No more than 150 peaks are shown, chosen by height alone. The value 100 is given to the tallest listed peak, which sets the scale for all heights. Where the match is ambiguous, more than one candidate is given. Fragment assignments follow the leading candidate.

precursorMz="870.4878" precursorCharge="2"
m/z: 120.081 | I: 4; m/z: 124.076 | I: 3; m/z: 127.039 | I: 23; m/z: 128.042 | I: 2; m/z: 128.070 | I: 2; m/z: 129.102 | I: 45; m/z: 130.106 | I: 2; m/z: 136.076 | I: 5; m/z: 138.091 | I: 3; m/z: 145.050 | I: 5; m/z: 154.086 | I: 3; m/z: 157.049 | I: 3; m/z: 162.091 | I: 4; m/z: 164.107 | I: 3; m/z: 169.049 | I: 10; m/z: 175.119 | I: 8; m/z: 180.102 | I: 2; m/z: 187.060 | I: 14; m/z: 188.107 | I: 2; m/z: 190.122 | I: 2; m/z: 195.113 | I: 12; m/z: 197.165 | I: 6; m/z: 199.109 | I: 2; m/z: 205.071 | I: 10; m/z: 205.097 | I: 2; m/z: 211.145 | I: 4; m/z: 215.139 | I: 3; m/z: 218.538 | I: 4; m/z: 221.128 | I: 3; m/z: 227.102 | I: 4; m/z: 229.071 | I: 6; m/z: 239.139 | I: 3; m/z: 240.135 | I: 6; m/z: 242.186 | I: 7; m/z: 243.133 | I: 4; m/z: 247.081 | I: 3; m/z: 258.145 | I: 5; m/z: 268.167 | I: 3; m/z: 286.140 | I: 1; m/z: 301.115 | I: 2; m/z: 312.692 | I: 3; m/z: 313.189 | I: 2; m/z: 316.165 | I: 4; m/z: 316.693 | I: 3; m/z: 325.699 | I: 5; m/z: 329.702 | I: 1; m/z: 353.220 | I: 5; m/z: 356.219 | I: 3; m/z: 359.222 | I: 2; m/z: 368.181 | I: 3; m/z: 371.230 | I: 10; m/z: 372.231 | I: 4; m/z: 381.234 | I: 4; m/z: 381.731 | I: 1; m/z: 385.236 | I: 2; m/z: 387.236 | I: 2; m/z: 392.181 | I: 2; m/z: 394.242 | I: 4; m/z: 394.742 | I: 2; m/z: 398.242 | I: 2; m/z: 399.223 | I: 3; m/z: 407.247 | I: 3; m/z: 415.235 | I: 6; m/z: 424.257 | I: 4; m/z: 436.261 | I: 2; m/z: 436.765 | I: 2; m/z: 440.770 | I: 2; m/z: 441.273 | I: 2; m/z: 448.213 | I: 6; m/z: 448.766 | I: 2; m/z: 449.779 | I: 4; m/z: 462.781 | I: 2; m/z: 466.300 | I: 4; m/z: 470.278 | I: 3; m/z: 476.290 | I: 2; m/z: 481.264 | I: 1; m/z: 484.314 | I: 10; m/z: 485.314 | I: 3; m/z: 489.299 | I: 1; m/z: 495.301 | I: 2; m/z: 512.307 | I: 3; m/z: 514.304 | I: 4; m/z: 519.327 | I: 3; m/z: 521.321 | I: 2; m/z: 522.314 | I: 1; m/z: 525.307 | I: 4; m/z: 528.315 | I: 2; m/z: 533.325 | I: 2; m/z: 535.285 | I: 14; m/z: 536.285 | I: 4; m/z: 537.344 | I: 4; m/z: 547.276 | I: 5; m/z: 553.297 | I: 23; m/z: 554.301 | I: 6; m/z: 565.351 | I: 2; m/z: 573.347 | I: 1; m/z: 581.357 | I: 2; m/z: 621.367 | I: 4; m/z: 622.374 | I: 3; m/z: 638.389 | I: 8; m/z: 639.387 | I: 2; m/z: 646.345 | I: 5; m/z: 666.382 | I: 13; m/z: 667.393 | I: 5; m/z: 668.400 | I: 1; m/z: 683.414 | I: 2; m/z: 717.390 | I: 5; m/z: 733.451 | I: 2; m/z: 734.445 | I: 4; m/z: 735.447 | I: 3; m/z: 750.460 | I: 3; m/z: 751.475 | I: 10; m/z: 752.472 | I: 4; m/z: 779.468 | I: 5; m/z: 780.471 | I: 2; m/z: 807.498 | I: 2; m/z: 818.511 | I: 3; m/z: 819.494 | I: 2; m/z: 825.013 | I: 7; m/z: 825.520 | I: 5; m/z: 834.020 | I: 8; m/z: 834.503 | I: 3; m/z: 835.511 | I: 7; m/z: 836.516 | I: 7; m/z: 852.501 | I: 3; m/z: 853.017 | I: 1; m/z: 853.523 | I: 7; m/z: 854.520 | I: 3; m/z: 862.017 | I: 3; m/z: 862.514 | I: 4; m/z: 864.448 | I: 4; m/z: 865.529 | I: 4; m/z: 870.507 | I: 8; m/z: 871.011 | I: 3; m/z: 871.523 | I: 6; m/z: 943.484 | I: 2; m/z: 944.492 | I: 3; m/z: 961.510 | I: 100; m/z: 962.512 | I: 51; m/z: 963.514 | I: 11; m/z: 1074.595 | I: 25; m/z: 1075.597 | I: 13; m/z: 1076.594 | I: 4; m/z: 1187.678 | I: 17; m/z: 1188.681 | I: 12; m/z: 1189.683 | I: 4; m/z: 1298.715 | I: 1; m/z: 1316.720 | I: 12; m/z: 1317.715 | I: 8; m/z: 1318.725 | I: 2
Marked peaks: 175.12 [y1 +R], 448.21 [y4 +GSE], 547.28 [y5 +V], 646.35 [y6 +V], 717.39 [y7 +A], 864.45 [y8 +F], 961.51 [y9 +P], 481.26 [y9++], 1074.60 [y10 +L], 1187.68 [y11 +L], 1316.72 [y12 +E], 424.26 [b4], 553.30 [b5 +E], 666.38 [b6 +L], 779.47 [b7 +L], 944.49 [y9-NH3], 1298.72 [y12-H2O], 535.29 [b5-H2O], 268.17 [a3], 638.39 [a6], 751.48 [a7], 316.17 [PFA internal], 353.22 [IKE-H2O internal], 356.22 [ELL internal], 371.23 [IKE internal], 415.24 [PFAV internal], 484.31 [IKEL internal], 514.30 [PFAVV internal], 120.08 [imm. F], 372.23 [IKE internal M+1], 485.31 [IKEL internal M+1], 536.29 [b5-H2O M+1], 554.30 [b5 M+1], 639.39 [a6 M+1], 752.47 [a7 M+1], 780.47 [b7 M+1], 962.51 [y9 M+1], 963.51 [y9 M+2], 1075.60 [y10 M+1], 1076.59 [y10 M+2], 1188.68 [y11 M+1], 1189.68 [y11 M+2], 1317.72 [y12 M+1], 1318.73 [y12 M+2]
Peptide matches:
  [Gln->pyro-Glu]-QAIKELLPFAVVGSER | 0.99
Mods: cyclisation to pyroglutamate on the N-terminus
Mass error: -0.4 ppm
Intensity explained: 50%
Bond coverage: 10 of 15
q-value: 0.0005
Source protein: Cell division/GTP binding protein (AA0117_g12011, A0A177D564)
Neutral mass: 1738.961 Da

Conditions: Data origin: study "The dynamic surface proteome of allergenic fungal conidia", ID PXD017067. Digestion: trypsin. Instrument used: Q Exactive.